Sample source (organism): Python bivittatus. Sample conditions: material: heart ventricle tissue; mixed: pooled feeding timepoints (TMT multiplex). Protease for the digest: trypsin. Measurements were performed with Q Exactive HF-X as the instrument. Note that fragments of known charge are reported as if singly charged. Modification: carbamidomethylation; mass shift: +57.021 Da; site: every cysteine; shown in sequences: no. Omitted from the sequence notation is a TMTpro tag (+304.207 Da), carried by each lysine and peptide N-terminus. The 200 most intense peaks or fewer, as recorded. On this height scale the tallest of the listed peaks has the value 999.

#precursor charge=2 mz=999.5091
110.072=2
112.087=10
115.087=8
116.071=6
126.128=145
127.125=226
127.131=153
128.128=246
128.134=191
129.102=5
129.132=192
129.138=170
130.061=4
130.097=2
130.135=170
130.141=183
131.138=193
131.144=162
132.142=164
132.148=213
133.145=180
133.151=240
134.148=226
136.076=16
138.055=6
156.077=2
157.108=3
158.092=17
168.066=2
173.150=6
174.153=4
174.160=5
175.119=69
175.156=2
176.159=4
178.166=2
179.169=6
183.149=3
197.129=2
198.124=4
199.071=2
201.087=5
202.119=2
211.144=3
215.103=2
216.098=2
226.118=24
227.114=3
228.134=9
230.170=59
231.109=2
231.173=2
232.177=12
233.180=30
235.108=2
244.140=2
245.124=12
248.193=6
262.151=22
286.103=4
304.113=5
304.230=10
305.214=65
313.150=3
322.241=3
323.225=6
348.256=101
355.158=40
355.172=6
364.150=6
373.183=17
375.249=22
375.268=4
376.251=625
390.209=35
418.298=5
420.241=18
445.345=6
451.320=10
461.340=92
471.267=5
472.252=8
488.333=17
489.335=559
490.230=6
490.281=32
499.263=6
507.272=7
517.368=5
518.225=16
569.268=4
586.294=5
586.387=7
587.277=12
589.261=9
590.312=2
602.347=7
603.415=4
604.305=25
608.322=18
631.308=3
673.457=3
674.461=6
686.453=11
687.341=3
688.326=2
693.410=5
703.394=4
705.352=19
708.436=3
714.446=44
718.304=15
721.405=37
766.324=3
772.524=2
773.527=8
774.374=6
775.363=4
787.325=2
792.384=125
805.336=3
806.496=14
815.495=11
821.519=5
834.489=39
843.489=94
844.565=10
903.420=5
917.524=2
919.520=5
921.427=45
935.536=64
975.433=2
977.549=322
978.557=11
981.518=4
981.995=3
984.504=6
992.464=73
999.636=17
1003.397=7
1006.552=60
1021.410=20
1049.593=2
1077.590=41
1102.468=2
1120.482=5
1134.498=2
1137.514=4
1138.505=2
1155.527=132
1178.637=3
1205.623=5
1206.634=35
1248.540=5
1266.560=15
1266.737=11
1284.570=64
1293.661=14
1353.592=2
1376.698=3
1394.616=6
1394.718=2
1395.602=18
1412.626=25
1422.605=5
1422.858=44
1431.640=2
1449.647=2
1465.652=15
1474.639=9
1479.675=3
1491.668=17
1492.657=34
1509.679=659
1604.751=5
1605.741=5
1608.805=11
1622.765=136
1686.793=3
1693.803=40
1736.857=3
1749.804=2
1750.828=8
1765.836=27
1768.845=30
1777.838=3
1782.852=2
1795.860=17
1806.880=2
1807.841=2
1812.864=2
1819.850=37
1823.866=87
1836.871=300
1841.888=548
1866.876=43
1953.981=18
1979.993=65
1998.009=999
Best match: ALPQEYAESTDVQSR
Confidence: 0.99
Other contenders: none
Modified residues: only the fixed ones
Mass error: +0.5 ppm
Explained intensity: 76%
Bond coverage: 13 of 14
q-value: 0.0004
Protein: Spectrin beta chain (LOC103066834, A0A9F2N7W4)
Species: Python bivittatus
Neutral mass: 1997.004 Da
Residues the ladder does not order: D11-V12
Ion assignments: 112.087 is immonium R-NH3; 126.128 is reporter; 127.125 is reporter; 127.131 is reporter; 128.128 is reporter; 128.134 is reporter; 129.132 is reporter; 129.138 is reporter; 130.135 is reporter; 130.141 is reporter; 131.138 is reporter; 131.144 is reporter; 132.142 is reporter; 132.148 is reporter; 133.145 is reporter; 133.151 is reporter; 134.148 is reporter; 136.076 is immonium Y; 157.108 is y1-H2O; 158.092 is y1-NH3; 175.119 is y1; 183.149 is internal LP-CO; 198.124 is internal PQ-CO; 201.087 is internal AE; 211.144 is internal LP; 215.103 is internal DV; 216.098 is internal QS; 226.118 is internal PQ; 228.134 is internal VQ; 235.108 is internal YA; 244.140 is y2-H2O; 245.124 is y2-NH3; 262.151 is y2; 286.103 is internal STD-H2O; 304.113 is internal STD; 305.214 is whole tag; 348.256 is a1; 364.150 is internal EYA; 373.183 is y3-NH3; 376.251 is b1; 390.209 is y3; 461.340 is a2; 471.267 is y4-H2O; 472.252 is y4-NH3; 489.335 is b2; 518.225 is internal PQEY; 569.268 is y10-H2O++; 586.294 is y5-H2O; 586.387 is b3; 587.277 is y5-NH3; 589.261 is internal PQEYA; 604.305 is y5; 686.453 is a4; 687.341 is y6-H2O; 688.326 is y6-NH3; 705.352 is y6; 714.446 is b4; 718.304 is internal PQEYAE; 774.374 is y7-H2O; 775.363 is y7-NH3; 792.384 is y7; 815.495 is a5; 843.489 is b5; 903.420 is y8-H2O; 921.427 is y8; 975.433 is y9-NH3; 978.557 is a6; 992.464 is y9; 1006.552 is b6; 1049.593 is a7; 1077.590 is b7; 1137.514 is y10-H2O; 1155.527 is y10; 1178.637 is a8; 1206.634 is b8; 1266.560 is y11-H2O; 1284.570 is y11; 1293.661 is b9; 1376.698 is b10-H2O; 1394.616 is y12-H2O; 1394.718 is b10; 1395.602 is y12-NH3; 1412.626 is y12; 1491.668 is y13-H2O; 1492.657 is y13-NH3; 1509.679 is y13; 1604.751 is y14-H2O; 1605.741 is y14-H2O isotope; 1608.805 is b12; 1622.765 is y14; 1736.857 is b13; 1806.880 is b14-NH3; 1998.009 is precursor